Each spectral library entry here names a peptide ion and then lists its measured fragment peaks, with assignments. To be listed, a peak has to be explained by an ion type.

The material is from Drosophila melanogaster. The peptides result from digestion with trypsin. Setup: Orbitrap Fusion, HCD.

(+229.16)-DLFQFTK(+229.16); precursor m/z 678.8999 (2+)
120.081	7	imm F
230.170	88	whole tag
276.134	5	int(FQ)
345.197	100	b(1)
376.276	46	y(1)
389.218	2	int(LFQ)
430.286	30	a(2)
458.281	56	b(2)
459.312	2	y(2)-H2O
477.323	45	y(2)
577.355	20	a(3)
605.350	53	b(3)
606.381	3	y(3)-H2O
624.392	50	y(3)
669.895	8	parent-H2O++
670.389	12	parent-NH3++
705.413	18	a(4)
733.409	62	b(4)
734.441	3	y(4)-H2O
752.451	34	y(4)
852.482	12	a(5)
880.477	27	b(5)
899.520	35	y(5)
953.530	3	a(6)
963.515	4	b(6)-H2O
981.525	12	b(6)
1012.603	26	y(6)
Confidence in the match: near certain

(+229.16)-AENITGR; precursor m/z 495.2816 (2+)
158.093	25	y(1)-NH3
175.119	49	y(1)
215.114	15	y(2)-NH3
230.170	53	whole tag
232.140	8	y(2)
244.093	5	int(EN)
273.212	12	a(1)
301.207	20	b(1)
316.161	15	y(3)-NH3
333.188	9	y(3)
402.255	11	a(2)
430.250	26	b(2)
446.272	7	y(4)
486.278	7	parent-H2O++
486.770	3	parent-NH3++
516.299	10	a(3)
543.289	8	y(5)-NH3
544.293	100	b(3)
560.315	24	y(5)
629.383	26	a(4)
657.378	37	b(4)
689.358	15	y(6)
740.416	5	b(5)-H2O
758.425	16	b(5)
815.448	7	b(6)
Confidence in the match: near certain

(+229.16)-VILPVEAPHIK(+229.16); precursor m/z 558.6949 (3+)
169.133	4	int(PV-CO)
197.128	4	int(PV)
201.087	2	int(EA)
207.124	9	int(PH-CO)
223.155	5	int(HI-CO)
230.170	18	whole tag
235.119	24	int(PH)
251.150	3	int(HI)
301.243	7	a(1)
306.155	2	int(APH)
313.713	36	y(3)++
326.171	10	int(PVE)
329.238	17	b(1)
348.202	3	int(PHI)
362.239	25	y(4)++
376.275	55	y(1)
397.208	3	int(PVEA)
397.757	3	y(5)++
414.327	3	a(2)
442.322	38	b(2)
453.273	1	y(6)-H2O++
489.359	67	y(2)
527.411	4	a(3)
555.406	100	b(3)
560.339	3	y(8)++
593.362	3	b(9)++
626.418	29	y(3)
652.459	4	b(4)
723.471	36	y(4)
751.527	26	b(5)
794.508	5	y(5)
852.575	4	a(6)
880.570	29	b(6)
905.540	2	y(6)-H2O
923.551	4	y(6)
923.613	2	a(7)
951.607	19	b(7)
1119.671	5	y(8)
Confidence in the match: near certain